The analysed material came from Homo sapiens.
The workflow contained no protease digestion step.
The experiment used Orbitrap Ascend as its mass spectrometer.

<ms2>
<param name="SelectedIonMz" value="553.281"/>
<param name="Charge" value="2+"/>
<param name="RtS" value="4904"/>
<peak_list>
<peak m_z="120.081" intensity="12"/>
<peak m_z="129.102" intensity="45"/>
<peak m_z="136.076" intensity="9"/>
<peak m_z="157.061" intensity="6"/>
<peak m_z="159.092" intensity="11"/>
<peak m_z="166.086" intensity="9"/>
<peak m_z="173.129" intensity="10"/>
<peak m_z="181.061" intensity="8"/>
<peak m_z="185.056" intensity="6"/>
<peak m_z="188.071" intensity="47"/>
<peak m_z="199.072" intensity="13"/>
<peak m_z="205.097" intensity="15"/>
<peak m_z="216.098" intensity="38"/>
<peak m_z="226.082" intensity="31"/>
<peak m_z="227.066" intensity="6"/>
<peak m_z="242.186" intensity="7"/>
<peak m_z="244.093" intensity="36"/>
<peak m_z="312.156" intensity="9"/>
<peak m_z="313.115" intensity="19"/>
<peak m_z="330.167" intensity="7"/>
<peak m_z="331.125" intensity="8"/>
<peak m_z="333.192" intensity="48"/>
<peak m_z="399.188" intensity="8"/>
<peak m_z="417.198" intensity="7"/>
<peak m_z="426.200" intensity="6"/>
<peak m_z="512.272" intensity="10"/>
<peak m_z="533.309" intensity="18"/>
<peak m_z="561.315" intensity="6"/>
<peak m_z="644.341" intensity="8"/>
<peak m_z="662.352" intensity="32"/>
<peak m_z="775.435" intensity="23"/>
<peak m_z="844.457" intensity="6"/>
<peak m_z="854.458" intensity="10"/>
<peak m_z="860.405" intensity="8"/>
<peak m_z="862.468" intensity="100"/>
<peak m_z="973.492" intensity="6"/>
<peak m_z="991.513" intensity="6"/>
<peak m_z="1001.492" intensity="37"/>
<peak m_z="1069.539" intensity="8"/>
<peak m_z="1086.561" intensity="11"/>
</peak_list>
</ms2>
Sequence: NESIESIKW - high
PTMs: none; Elemental formula: C49H76N12O17; Bond coverage: 7 of 8; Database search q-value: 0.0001; Protein match: Leucine rich adaptor protein 1-like (LURAP1L, Q8IV03); Species: Homo sapiens; Precursor neutral mass: 1104.547 Da; Residues whose order the peaks leave open: S6-I7
Fragment annotation: 159.092 imm(W); 205.097 y1; 216.098 a2; 226.082 b2-H2O; 227.066 b2-NH3; 242.186 IK internal; 244.093 b2; 312.156 ESI-H2O internal; 313.115 b3-H2O; 330.167 ESI internal; 331.125 b3; 333.192 y2; 417.198 SIES internal; 426.200 b4-H2O; 533.309 y4; 644.341 y5-H2O; 662.352 y5; 775.435 y6; 844.457 y7-H2O; 862.468 y7; 973.492 y8-H2O; 991.513 y8